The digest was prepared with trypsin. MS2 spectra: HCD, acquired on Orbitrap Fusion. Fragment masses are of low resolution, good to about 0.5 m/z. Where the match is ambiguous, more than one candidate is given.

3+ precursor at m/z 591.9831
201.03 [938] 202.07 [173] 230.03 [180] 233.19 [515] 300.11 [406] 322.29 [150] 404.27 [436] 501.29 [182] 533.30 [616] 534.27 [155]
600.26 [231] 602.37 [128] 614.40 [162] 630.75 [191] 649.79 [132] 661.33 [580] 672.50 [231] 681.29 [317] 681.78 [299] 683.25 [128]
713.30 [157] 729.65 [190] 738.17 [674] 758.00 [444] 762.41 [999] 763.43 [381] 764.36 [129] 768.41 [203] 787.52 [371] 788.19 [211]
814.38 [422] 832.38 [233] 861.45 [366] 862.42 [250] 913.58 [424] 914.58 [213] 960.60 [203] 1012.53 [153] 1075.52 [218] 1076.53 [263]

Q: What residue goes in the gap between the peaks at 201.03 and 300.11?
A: The spacing of 99.08 matches valine (V), whose residue mass is 99.07.

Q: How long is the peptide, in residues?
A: 17 residues long.

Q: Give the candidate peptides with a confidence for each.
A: AEVLTGKDVVTQETAGR [0.99]

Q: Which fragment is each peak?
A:
ion	m/z
b2	201.03
b3	300.11
y4	404.27
y5	533.30
y5 iso1	534.27
y11²⁺	602.37
y12²⁺	630.75
y6	661.33
y13-H2O²⁺	672.50
y13²⁺	681.29
y14²⁺	738.17
y7	762.41
y7 iso1	763.43
y15²⁺	787.52
b8	814.38
y8	861.45
y8 iso1	862.42
b9	913.58
b9 iso1	914.58
y9	960.60
b10	1012.53
y10	1075.52

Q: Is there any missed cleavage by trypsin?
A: Yes, 1: after K7.

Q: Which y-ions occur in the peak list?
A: y4, y5, y6, y7, y8, y9, y10, y11, y12, y13, y14 and y15.